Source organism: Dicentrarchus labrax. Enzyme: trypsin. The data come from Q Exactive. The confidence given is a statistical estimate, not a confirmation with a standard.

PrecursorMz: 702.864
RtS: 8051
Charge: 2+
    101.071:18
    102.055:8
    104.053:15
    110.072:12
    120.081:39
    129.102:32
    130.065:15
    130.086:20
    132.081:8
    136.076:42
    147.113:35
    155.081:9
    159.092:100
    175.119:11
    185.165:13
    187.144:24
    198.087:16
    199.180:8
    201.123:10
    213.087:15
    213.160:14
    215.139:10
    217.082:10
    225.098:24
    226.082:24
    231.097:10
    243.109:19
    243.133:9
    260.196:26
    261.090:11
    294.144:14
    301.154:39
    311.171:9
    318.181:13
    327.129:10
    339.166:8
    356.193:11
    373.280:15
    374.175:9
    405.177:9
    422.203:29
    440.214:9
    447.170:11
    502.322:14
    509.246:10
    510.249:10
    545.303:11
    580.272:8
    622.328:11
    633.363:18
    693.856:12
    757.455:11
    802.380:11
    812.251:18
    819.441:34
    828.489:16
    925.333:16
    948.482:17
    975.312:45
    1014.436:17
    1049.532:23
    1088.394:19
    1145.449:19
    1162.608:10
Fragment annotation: 101.071 is a1 | 102.055 is immonium E | 104.053 is immonium M | 129.102 is y1-18 | 130.086 is y1-17 | 147.113 is y1 | 159.092 is immonium W | 187.144 is internal LT-28 | 213.087 is internal TE-18 | 215.139 is internal LT | 225.098 is b2-18 | 226.082 is b2-17 | 231.097 is internal TE | 243.109 is b2 | 243.133 is internal EI | 260.196 is y2 | 261.090 is internal ME | 339.166 is b3-17 | 356.193 is b3 | 373.280 is y3 | 374.175 is internal MEI | 440.214 is b4-17 | 447.170 is internal EWM | 502.322 is y4 | 633.363 is y5 | 693.856 is precursor-18^2 | 819.441 is y6 | 948.482 is y7 | 1014.436 is b8-18 | 1049.532 is y8 | 1162.608 is y9
Interpretation: QNLTEWMEILK
Confidence: 0.99
Mods: none | Formula: C63H101N15O19S | Calculated monoisotopic mass: 1403.7119 Da | Matched intensity: 53% | Cleavages seen: 9 of 10 | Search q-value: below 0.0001 | Protein: Importin 7 (ipo7, A0A8C4EP22) | Protein positions: 223-233 | Observed mass: 1403.713 Da